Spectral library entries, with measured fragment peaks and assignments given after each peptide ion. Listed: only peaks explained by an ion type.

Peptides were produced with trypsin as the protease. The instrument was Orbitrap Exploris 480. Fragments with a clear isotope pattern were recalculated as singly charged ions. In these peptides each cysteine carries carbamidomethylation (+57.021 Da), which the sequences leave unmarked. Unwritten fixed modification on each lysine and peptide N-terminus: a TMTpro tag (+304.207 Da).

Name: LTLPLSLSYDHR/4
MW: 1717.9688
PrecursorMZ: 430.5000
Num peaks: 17
110.0709 6 immonium H
136.0755 8 immonium Y
173.1282 26 internal LS-CO
175.1189 14 y1
183.1488 38 internal LP-CO
201.1229 9 internal LS
211.1435 7 internal LP
298.1755 9 internal PLS
305.2137 35 cleaved tag
312.1771 81 y2
390.3028 20 a1
418.2979 100 b1
491.3502 7 a2
501.3347 44 b2-H2O
519.3452 73 b2
677.2994 29 y5
877.4135 46 y7
Probability correct: 99%